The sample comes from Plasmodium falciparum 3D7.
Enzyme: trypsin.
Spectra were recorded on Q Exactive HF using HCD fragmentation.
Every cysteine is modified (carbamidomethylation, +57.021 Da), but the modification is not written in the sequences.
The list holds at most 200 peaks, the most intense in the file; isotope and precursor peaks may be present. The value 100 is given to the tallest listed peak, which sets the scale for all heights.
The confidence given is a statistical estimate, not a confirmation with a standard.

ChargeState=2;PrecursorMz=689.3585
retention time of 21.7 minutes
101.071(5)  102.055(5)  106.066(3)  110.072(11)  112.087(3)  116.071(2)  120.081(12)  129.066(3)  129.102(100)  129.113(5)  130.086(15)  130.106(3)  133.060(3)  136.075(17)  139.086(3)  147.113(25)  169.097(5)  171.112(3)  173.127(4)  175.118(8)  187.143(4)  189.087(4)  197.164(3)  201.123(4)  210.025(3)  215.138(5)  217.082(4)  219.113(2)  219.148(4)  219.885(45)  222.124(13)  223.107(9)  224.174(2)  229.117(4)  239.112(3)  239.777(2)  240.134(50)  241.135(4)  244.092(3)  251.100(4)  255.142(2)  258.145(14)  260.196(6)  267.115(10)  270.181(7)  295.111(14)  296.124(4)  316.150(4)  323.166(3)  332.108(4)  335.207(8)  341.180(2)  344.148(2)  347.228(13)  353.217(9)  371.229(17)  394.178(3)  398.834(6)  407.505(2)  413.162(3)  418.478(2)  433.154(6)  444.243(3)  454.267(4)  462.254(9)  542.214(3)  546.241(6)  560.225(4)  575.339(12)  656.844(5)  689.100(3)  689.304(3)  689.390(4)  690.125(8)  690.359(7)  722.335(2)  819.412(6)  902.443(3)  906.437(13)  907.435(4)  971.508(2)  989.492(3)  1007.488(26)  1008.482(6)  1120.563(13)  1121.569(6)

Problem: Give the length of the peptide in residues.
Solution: Residues: 12.

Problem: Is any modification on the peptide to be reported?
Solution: Negative.

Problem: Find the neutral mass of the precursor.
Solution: Subtract 1.00728 from the m/z and multiply the result by 2: 1376.702 Da.

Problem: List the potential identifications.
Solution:
- EKLTSEDLDSIK 99%

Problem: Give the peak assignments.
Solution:
  102.055 a1
  129.102 y1-18
  130.086 y1-17
  130.106 y1-18+i
  147.113 y1
  240.134 b2-18
  241.135 b2-18+i
  258.145 b2
  260.196 y2
  316.150 int(LDS)
  332.108 int(SED)
  344.148 int(DLD)
  347.228 y3
  353.217 b3-18
  371.229 b3
  433.154 int(TSED)
  444.243 y4-18
  454.267 b4-18
  462.254 y4
  575.339 y5
  819.412 y7
  906.437 y8
  907.435 y8+i
  989.492 y9-18
  1007.488 y9
  1008.482 y9+i
  1120.563 y10
  1121.569 y10+i

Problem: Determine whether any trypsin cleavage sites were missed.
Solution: 1, namely after K2.

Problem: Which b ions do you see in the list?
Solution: b2 and b3.

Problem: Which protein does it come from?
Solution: Heat shock protein 70 (PF3D7_1134000, Q8II24), residues 608 to 619.